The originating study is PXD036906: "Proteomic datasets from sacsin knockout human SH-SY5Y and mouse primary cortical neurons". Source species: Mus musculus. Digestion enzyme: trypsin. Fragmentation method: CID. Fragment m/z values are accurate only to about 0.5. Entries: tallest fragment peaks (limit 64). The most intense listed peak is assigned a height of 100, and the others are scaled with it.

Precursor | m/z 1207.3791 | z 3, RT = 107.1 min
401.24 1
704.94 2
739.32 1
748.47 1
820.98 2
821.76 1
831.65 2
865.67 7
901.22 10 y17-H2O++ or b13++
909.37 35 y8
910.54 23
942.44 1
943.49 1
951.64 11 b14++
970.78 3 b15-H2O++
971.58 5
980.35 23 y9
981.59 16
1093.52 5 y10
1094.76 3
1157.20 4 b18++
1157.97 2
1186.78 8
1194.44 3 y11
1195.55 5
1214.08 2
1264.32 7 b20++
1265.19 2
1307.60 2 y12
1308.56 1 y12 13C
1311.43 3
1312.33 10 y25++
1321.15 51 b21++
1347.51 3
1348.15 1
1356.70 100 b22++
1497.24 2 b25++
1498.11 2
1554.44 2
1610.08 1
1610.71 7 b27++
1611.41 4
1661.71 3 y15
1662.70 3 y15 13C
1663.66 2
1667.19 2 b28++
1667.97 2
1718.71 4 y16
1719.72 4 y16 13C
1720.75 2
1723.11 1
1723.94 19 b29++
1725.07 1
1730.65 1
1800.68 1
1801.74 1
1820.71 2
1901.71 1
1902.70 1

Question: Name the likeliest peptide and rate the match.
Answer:
1) [+229.1629]-K[+229.1629]PEIAQVIASYAATGPEQLTLAPGQLILIR - 0.99